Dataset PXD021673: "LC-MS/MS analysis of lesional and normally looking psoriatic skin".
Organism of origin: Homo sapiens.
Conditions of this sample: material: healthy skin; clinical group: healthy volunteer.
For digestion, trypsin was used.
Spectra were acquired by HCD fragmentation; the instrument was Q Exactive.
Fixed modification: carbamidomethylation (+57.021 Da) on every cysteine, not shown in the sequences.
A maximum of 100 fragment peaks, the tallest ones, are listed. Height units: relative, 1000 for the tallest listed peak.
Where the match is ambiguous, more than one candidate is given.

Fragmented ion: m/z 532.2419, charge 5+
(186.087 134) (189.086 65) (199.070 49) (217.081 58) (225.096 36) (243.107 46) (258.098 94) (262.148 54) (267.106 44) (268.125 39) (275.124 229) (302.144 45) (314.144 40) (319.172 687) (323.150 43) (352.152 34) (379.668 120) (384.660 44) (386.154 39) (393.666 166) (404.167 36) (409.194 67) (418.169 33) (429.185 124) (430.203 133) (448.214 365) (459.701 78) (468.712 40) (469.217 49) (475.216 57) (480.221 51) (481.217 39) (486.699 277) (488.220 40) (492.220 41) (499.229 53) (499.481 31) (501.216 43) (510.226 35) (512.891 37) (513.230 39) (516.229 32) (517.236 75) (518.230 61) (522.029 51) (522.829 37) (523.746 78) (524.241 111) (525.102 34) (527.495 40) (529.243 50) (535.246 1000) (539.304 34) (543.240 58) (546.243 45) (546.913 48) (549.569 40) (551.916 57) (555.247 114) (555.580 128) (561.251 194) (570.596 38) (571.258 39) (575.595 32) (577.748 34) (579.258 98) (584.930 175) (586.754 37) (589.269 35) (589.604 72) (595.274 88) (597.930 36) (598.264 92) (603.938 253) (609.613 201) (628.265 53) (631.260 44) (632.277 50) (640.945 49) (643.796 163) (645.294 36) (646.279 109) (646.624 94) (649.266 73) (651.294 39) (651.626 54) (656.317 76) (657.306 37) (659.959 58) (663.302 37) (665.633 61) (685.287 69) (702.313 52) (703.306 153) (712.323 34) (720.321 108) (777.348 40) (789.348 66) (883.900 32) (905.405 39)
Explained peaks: 186.087 is internal-GQ; 189.086 is internal-SQ[Deamidated]-CO; 199.070 is internal-SQ[Deamidated]-H2O; 217.081 is internal-SQ[Deamidated]; 225.096 is internal-SH; 243.107 is internal-GQG; 262.148 is y2; 267.106 is internal-HE; 268.125 is y5²⁺; 275.124 is b2; 302.144 is y3-NH3; 314.144 is internal-QGQ; 319.172 is y3; 323.150 is y6-H2O²⁺; 352.152 is y7-NH3²⁺; 384.660 is b7-H2O²⁺; 386.154 is b3-H2O; 393.666 is b7²⁺; 404.167 is b3; 429.185 is b8²⁺; 430.203 is y4-H2O; 448.214 is y4; 486.699 is b9²⁺; 517.236 is y5-H2O; 535.246 is y5; 543.240 is b10²⁺; 561.251 is b15³⁺; 577.748 is b11-H2O²⁺; 584.930 is b16³⁺; 586.754 is b11²⁺; 603.938 is b17³⁺; 631.260 is b6-H2O; 645.294 is y6-H2O; 646.279 is y6-NH3; 646.624 is b18³⁺; 649.266 is b6; 663.302 is y6; 665.633 is b19³⁺; 702.313 is y7-H2O; 703.306 is y7-NH3; 720.321 is y7; 905.405 is y9
Call: HHEASSHADISRHSQ[Deamidated]AGQGQSEGSR - about even, 50%; else HHEASSHADISR[Deamidated]HSQAGQGQSEGSR - less likely, 30%
The site of the modification is ambiguous.
Precursor neutral mass: 2656.173 Da